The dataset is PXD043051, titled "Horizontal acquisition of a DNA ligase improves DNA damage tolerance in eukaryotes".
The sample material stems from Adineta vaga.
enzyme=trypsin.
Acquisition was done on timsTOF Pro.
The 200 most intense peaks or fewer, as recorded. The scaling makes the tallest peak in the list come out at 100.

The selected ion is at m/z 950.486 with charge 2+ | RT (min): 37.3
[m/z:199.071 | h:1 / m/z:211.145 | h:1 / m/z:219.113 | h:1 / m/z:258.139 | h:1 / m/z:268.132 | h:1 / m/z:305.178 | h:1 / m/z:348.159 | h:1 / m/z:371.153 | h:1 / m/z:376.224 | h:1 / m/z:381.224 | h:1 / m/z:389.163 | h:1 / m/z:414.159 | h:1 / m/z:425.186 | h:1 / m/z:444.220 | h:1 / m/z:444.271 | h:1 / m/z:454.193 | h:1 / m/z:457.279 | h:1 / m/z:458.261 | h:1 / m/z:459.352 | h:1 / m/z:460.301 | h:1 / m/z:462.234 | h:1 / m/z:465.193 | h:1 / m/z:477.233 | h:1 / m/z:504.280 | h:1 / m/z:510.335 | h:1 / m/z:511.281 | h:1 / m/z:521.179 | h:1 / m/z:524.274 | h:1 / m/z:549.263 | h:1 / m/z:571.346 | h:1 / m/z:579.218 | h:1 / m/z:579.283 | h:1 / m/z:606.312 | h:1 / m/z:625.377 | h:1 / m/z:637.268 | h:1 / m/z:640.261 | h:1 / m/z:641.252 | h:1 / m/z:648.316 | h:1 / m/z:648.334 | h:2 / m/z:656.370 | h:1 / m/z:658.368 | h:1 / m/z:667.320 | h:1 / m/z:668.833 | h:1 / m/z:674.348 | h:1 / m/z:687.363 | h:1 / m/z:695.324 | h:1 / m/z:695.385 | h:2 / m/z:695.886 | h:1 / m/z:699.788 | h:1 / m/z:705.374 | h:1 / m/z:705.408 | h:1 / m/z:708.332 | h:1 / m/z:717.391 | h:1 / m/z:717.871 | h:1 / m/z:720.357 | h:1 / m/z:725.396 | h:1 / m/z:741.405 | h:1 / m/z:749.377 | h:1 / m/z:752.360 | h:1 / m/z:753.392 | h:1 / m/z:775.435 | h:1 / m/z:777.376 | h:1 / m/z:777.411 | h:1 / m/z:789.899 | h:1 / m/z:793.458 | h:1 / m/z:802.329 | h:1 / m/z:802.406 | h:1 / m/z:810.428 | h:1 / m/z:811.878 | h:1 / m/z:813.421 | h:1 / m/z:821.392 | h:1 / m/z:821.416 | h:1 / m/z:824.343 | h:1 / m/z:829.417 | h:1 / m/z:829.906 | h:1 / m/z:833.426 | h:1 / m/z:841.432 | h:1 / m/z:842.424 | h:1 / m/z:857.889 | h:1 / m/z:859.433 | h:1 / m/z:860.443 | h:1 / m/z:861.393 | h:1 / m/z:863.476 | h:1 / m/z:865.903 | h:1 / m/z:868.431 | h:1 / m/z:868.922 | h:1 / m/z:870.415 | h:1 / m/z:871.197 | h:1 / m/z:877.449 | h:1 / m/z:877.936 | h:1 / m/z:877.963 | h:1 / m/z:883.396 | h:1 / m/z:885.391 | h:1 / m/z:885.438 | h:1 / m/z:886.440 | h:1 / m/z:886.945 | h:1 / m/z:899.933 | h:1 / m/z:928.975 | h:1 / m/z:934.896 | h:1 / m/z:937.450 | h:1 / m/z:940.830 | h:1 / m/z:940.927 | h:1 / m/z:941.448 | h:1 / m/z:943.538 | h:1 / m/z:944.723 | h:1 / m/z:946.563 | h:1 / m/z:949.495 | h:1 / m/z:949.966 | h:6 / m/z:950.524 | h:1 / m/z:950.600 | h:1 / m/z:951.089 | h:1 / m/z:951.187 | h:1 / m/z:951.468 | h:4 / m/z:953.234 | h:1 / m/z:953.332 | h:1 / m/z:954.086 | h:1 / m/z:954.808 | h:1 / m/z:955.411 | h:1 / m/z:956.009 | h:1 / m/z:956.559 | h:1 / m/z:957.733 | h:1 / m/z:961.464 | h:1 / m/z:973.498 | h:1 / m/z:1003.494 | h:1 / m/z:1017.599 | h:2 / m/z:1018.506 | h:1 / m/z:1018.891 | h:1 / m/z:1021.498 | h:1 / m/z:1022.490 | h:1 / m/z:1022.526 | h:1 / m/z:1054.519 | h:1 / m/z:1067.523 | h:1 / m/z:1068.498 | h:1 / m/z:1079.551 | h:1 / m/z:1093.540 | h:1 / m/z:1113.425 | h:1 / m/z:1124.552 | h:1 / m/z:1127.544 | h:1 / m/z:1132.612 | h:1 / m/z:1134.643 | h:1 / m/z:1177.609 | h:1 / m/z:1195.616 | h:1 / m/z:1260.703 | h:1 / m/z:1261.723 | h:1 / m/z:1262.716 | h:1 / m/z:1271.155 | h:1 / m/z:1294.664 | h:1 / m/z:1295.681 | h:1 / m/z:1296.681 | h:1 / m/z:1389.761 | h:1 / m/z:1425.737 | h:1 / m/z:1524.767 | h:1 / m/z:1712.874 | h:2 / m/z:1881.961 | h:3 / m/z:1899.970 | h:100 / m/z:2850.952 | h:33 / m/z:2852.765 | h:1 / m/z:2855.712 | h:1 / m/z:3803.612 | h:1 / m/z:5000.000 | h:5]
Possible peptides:
  FAEYEKDALKVETASAK	low, 60%
  another sequence or form	low, 40%
Identified fragments:
mz,ion
305.178,y3
376.224,y4
606.312,y6
705.374,y7
946.563,y9
1017.599,y10
1132.612,y11
1260.703,y12
1389.761,y13
695.385,y13 2+
841.432,y15 2+
219.113,b2
348.159,b3
640.261,b5
883.396,b7
1067.523,b9
1195.616,b10
1294.664,b11
1524.767,b13
877.449,b16 2+
687.363,y7-H2O
1177.609,b10-H2O
789.899,b14-NH3 2+
868.431,b16-H2O 2+
868.922,b16-NH3 2+
1899.970,prec
695.886,y13 2+ M+1